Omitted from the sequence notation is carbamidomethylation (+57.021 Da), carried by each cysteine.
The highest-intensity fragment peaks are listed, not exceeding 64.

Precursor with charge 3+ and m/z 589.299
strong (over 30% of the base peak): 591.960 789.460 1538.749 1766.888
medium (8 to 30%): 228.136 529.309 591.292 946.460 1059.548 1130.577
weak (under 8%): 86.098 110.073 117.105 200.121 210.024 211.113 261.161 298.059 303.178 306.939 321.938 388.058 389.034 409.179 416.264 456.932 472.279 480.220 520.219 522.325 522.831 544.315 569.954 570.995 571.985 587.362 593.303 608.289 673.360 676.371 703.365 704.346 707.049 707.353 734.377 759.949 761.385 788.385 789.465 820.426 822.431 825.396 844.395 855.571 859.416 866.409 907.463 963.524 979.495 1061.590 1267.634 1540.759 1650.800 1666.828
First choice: VQAAEHALSADEQLQR, probability 0.99
Modifications: none; Molecular formula: C73H120N24O27; Calculated monoisotopic mass: 1764.8755 Da; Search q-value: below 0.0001; Neutral mass: 1764.875 Da; Stretches of unproven order: A4-E5, Q15-R16
Fragment annotation: imm L/I = 86.098; imm H = 110.073; y3-NH3 2+ = 200.121; b2 = 228.136; y2 = 303.178; int AAEH = 409.179; y3 = 416.264; y4 = 544.315; y5 = 673.360; b7 = 707.353; y13 2+ = 734.377; y6 = 788.385; b8 = 820.426; y15-NH3 2+ = 825.396; y7 = 859.416; b9 = 907.463; y8 = 946.460; y9 = 1059.548; y10 = 1130.577; y11 = 1267.634; y14 = 1538.749; y15 = 1666.828

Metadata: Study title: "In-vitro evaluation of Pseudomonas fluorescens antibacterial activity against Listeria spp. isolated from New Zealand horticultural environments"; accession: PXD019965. The sample was obtained from Pseudomonas fluorescens. Experimental condition: material: cells; medium: BHI broth; time: 24 h growth; extract: whole-cell lysate, tryptic digest. The peptides come from proteins digested with trypsin. What were the spectra measured on? TripleTOF 6600.